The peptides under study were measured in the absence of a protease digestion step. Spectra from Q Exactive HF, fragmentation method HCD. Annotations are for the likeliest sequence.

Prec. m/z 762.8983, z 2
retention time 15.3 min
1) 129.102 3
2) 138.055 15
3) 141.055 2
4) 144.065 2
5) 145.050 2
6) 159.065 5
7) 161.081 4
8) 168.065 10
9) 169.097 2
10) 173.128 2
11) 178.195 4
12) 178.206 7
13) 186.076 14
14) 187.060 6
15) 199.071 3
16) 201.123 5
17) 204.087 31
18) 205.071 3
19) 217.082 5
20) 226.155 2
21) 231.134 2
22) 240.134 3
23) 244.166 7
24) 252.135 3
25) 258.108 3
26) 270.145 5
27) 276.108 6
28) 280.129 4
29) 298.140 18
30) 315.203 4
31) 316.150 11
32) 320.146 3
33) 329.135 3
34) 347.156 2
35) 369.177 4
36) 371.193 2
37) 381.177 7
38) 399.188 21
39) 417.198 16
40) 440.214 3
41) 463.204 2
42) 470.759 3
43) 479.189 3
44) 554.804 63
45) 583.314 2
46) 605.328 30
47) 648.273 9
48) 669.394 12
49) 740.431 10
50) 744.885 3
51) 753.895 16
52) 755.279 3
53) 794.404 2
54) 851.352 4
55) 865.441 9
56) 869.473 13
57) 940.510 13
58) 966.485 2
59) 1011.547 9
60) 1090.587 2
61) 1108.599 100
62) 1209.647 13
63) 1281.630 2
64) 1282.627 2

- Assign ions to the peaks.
  - 129.102: y1-18
- 169.097: internal-PA
- 173.128: internal-VT-28
- 199.071: b2-18
- 201.123: internal-VT
- 217.082: b2
- 226.155: y2-18
- 240.134: internal-PAA
- 244.166: y2
- 252.135: internal-TPA-18
- 270.145: internal-TPA
- 298.140: b3-18
- 315.203: y3
- 316.150: b3
- 369.177: internal-PAAE
- 399.188: b4-18
- 417.198: b4
- 440.214: internal-PAAEA
- 470.759: y9^2
- 554.804: y11^2
- 605.328: y12^2
- 669.394: y6
- 740.431: y7
- 753.895: p-18^2
- 869.473: y8
- 940.510: y9
- 1011.547: y10
- 1090.587: y11-18
- 1108.599: y11
- 1209.647: y12
- 1281.630: b13
- 1282.627: b13 isotope

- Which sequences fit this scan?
  ESVTPAAEAPKEAPK
Conf.: high